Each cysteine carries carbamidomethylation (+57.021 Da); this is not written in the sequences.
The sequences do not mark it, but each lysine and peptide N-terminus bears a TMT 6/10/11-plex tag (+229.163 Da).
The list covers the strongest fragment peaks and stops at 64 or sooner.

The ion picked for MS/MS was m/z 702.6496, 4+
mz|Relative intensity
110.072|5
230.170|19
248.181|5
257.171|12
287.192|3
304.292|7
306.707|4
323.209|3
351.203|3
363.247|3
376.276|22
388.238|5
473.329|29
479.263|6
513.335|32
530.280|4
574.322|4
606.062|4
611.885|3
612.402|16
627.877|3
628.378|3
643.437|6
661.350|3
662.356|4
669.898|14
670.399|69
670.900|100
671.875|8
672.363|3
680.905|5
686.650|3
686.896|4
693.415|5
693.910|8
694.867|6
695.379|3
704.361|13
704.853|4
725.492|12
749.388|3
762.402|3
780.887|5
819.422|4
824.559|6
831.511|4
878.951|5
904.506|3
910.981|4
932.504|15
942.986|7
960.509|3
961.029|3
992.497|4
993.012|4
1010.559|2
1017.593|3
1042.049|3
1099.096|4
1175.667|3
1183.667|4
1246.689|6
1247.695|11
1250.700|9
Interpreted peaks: 376.276 y_1 +K, 513.335 y_2 +H, 257.171 y_2^2+, 612.402 y_3 +V, 306.707 y_3^2+, 725.492 y_4 +L, 363.247 y_4^2+, 824.559 y_5 +V, 287.192 b_1 +G, 530.280 b_4 +AGD, 780.887 b_12^2+, 878.951 b_14^2+ +PV, 942.986 b_15^2+ +Q, 1042.049 b_17^2+ +VV, 110.072 Imm-H, 230.170 intact tag
Ranking:
1. GAGDAMEN[Deamidated]GKP[Oxidation]GPVQVVLVHK	65%
2. GAGDAM[Oxidation]EN[Deamidated]GKPGPVQVVLVHK	30%
The fragments leave the site open.

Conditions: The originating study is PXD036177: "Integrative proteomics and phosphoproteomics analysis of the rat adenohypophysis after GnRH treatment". The specimen is from Rattus norvegicus. The proteins were cleaved with trypsin. For these measurements the instrument was Q Exactive HF and fragmentation was done by HCD.